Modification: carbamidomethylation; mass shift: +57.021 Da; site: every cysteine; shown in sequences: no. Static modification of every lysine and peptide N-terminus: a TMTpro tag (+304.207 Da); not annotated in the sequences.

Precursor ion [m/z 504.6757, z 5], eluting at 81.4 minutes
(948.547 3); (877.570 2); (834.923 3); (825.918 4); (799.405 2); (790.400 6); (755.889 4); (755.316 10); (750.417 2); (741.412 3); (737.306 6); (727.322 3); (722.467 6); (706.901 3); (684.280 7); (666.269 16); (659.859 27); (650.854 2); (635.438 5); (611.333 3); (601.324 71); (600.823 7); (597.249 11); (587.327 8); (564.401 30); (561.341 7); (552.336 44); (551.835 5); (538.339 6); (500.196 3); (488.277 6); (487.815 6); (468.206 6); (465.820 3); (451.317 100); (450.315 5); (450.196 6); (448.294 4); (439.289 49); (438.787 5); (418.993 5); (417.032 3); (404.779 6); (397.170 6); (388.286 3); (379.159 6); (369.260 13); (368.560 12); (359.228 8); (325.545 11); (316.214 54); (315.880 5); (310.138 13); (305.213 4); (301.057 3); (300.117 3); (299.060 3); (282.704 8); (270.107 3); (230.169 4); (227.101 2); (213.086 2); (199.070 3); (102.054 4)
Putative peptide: KAS(+79.97)PEPPDSAESALK
Posterior probability: 0.99
Monoisotopic mass: 2518.3502 Da
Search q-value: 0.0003
Measured neutral mass: 2518.342 Da
Order not shown by the fragments: P4-E5, P7-D8
Matched peaks:
(948.547 3) (none); (877.570 2) (b3-H3PO4); (834.923 3) (b10²⁺); (825.918 4) (b10-H2O²⁺); (799.405 2) (b9²⁺); (790.400 6) (b9-H2O²⁺); (755.889 4) (b8²⁺); (755.316 10) (none); (750.417 2) (b9-H3PO4²⁺); (741.412 3) (none); (737.306 6) (none); (727.322 3) (none); (722.467 6) (y4); (706.901 3) (b8-H3PO4²⁺); (684.280 7) (none); (666.269 16) (none); (659.859 27) (y10²⁺); (650.854 2) (y10-H2O²⁺); (635.438 5) (y3); (611.333 3) (y9²⁺); (601.324 71) (b5²⁺); (600.823 7) (none); (597.249 11) (int(PPDSAE)); (587.327 8) (none); (564.401 30) (y2); (561.341 7) (none); (552.336 44) (b5-H3PO4²⁺); (551.835 5) (none); (538.339 6) (none); (500.196 3) (int(PDSAE)); (488.277 6) (b3²⁺); (487.815 6) (b4-H3PO4²⁺); (468.206 6) (int(PPDSA)); (465.820 3) (none); (451.317 100) (y1); (450.315 5) (none); (450.196 6) (none); (448.294 4) (none); (439.289 49) (b3-H3PO4²⁺); (438.787 5) (none); (418.993 5) (none); (417.032 3) (none); (404.779 6) (b2²⁺); (397.170 6) (int(PPDS)); (388.286 3) (none); (379.159 6) (none); (369.260 13) (b1²⁺); (368.560 12) (none); (359.228 8) (none); (325.545 11) (none); (316.214 54) (none); (315.880 5) (none); (310.138 13) (int(PPD)); (305.213 4) (tag ion); (301.057 3) (none); (300.117 3) (int(PDS)); (299.060 3) (none); (282.704 8) (y2²⁺); (270.107 3) (none); (230.169 4) (none); (227.101 2) (int(PE)); (213.086 2) (int(PD)); (199.070 3) (none); (102.054 4) (immonium E)

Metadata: Phosphoproteomics runs (pSer/pThr/pTyr) of TMT-labelled multiplexed samples, acquired in several TMT batches, each fractionated before LC-MS. Sample details: fraction: 6. Enzymatic digestion was performed using trypsin. Tandem mass spectra were obtained by HCD.